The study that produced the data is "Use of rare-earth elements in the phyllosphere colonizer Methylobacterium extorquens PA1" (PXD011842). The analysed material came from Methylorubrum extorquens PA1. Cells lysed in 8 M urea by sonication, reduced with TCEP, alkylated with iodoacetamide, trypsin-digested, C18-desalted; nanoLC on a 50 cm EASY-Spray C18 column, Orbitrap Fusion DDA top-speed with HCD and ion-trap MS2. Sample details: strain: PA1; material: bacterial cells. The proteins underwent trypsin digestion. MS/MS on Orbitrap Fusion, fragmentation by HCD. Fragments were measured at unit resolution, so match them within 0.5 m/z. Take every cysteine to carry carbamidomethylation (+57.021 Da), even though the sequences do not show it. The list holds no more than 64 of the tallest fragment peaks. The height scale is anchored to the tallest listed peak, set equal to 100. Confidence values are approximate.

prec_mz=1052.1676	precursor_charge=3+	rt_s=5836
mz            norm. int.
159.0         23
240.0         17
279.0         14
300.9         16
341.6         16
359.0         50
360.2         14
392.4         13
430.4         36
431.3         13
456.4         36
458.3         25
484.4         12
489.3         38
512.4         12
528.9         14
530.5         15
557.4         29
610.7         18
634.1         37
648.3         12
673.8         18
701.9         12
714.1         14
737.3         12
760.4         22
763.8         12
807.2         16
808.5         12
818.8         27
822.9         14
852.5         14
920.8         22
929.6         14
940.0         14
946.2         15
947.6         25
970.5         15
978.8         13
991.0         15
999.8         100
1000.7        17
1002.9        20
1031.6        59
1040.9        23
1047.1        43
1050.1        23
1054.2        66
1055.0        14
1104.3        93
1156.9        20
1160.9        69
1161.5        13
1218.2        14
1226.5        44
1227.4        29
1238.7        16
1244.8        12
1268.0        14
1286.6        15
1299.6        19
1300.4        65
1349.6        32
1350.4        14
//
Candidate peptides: {"WGDVVM(ox)MLTPDELQGDIYKESLEPNMK": "65%", "WGDVVMM(ox)LTPDELQGDIYKESLEPNMK": "25%"}
These differ only in where the modification sits.
Organism: Methylorubrum extorquens; Precursor neutral mass: 3153.481 Da
Peak labels for the first candidate:
  1104.3 y(19)++
  1160.9 y(20)++
  1031.6 b(18)-H2O++ or b(9)-H2O
  359.0 b(3)
  1226.5 y(21)++
  489.3 y(4)
  1349.6 y(23)++
  557.4 b(5)
  458.3 b(4)
  947.6 y(8) or y(16)++
  1040.9 b(18)++
  1299.6 y(22)++
  1238.7 y(10)
  360.2 b(3) iso1
  929.6 y(8)-H2O
  392.4 y(3)